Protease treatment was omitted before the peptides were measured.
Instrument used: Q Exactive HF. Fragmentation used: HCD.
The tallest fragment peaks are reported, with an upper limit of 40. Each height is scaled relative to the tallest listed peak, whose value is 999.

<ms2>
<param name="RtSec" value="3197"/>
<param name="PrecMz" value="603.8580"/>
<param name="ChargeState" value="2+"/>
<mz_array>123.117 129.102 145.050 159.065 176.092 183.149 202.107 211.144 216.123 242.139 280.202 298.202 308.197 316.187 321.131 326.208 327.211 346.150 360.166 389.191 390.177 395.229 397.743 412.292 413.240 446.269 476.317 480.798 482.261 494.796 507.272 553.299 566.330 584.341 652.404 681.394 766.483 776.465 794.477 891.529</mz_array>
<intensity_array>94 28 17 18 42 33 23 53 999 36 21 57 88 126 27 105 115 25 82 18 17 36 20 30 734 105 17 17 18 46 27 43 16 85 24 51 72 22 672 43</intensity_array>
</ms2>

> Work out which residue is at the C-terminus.
Serine, i.e. S.

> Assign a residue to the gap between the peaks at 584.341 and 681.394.
Between the peaks lies a gap of 97.053, matching proline (P), for which the residue mass is 97.053.

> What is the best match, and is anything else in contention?
KLAVGDPLPPLS (0.99)

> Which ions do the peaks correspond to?
183.149 [int. PL-CO], 211.144 [int. PL], 308.197 [int. PLP], 316.187 [y3], 395.229 [y4-H2O], 397.743 [b8^2], 412.292 [b4], 413.240 [y4], 446.269 [b9^2], 494.796 [b10^2], 566.330 [b6-H2O], 584.341 [b6], 681.394 [b7], 766.483 [a8], 776.465 [b8-H2O], 794.477 [b8], 891.529 [b9]

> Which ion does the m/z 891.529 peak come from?
m/z 891.529 corresponds to b9, i.e. the first 9 residues (KLAVGDPLP), charge 1+.